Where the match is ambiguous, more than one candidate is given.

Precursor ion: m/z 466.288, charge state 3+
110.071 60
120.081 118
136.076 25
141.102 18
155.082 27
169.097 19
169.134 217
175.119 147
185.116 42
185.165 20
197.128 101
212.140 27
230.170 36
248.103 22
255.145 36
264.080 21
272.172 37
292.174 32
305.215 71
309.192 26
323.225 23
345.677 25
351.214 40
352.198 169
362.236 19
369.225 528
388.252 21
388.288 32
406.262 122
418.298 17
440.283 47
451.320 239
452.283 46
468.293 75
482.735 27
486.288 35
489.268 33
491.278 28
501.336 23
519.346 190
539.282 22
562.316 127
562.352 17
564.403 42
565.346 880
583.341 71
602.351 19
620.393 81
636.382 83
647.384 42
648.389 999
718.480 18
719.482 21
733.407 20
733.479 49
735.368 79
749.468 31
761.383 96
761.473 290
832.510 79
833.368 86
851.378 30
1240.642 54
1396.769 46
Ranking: {"(tmtpro)-TLELAPVPPR": "very high"}
Molecular formula: C58[13C]7H110N14[15N]2O17
Bonds covered: 9 of 9
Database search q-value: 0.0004
From protein: Disks large-associated protein 3 (Dlgap3, P97838)
Observed mass: 1395.842 Da
Order taken from the database: none
Explained peaks:
  141.102 int(AP-CO)
  169.097 int(AP)
  169.134 int(PV-CO)
  175.119 y(1)
  185.116 y(3)²⁺
  197.128 int(PV)
  255.145 y(2)-NH3
  272.172 y(2)
  305.215 whole tag
  351.214 y(3)-H2O
  352.198 y(3)-NH3
  369.225 y(3)
  406.262 b(1)
  468.293 y(4)
  501.336 b(2)-H2O
  519.346 b(2)
  565.346 y(5)
  620.393 a(3)
  636.382 y(6)
  648.389 b(3)
  733.479 a(4)
  749.468 y(7)
  761.473 b(4)
  832.510 b(5)

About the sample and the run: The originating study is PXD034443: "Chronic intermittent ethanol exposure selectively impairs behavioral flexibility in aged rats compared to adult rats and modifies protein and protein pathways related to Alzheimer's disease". The specimen is from Rattus norvegicus. Sample conditions: material: hippocampus; time: young adult (8 weeks old at start); tmt mix: ethanol gavage and water gavage rats; fraction: 4. enzyme=trypsin. The measurements were made on Q Exactive HF.